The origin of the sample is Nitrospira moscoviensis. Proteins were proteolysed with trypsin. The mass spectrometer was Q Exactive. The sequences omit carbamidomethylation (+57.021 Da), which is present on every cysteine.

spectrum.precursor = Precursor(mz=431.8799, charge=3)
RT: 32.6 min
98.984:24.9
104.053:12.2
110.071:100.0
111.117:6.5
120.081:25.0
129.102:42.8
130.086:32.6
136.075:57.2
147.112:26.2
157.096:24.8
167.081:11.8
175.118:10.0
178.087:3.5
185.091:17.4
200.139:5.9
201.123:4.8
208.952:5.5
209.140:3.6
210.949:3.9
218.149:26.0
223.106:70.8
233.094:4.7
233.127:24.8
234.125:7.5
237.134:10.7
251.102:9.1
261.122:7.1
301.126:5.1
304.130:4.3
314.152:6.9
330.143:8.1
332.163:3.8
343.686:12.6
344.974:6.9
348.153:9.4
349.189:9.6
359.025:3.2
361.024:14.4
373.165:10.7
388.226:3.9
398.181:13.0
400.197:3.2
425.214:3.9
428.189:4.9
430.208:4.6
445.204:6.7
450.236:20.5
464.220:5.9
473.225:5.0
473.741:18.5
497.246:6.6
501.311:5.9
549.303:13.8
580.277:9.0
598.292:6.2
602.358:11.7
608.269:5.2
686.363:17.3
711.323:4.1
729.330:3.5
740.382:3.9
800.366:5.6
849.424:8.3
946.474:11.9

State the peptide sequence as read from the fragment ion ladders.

Precursor m/z 431.8799, charge 3+, neutral mass 1292.618 Da.

y ions in order from the C-terminus, measured from water plus a proton (19.018):
y1 147.112: +128.094 = K
y2 218.149: +71.037 = A
y3 349.189: +131.040 = M
y4 450.236: +101.047 = T
y5 549.303: +99.067 = V
y6 686.363: +137.060 = H
y7 849.424: +163.061 = Y
y8 946.474: +97.050 = P
How far from the last y ion to MH+? 347.15 = a stretch of undetermined residues

b ladder (N-terminus first), start = proton (1.007):
b2 185.091: +184.084 = possibly P + S
b3 348.153: +163.062 = Y
b4 445.204: +97.051 = P
b5 608.269: +163.065 = Y

Putting the steps together: <gap 184.084>YPYHVTMAK. This is not a full sequence.

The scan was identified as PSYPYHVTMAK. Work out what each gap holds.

184.084: PS, 184.085 by calculation
Whole peptide: calculated 1292.622 Da, measured 1292.618.

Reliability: 99%
Explained peaks: y1 = 147.11, y2 = 218.15, y3 = 349.19, y4 = 450.24, y5 = 549.30, y6 = 686.36, y6++ = 343.69, y7 = 849.42, y7++ = 425.21, y8 = 946.47, y8++ = 473.74, b2 = 185.09, b3 = 348.15, b4 = 445.20, b5 = 608.27, b6++ = 373.17, b8++ = 473.23, y1-H2O = 129.10, y1-NH3 = 130.09, y2-H2O = 200.14, y2-NH3 = 201.12, y3-NH3 = 332.16, b2-H2O = 167.08, b3-H2O = 330.14, b8-H2O++ = 464.22, a2 = 157.10, a5 = 580.28, internal HV-CO = 209.14, internal SY-CO = 223.11, internal TM = 233.09, internal YP-CO = 233.13, internal HV = 237.13, internal SY = 251.10, internal YP = 261.12, internal YH = 301.13, internal TMA = 304.13, internal PYH = 398.18, internal YHV = 400.20, internal PYHV = 497.25, internal PYHVT = 598.29, internal PYHVTM = 729.33, imm(M) = 104.05, imm(H) = 110.07, imm(Y) = 136.08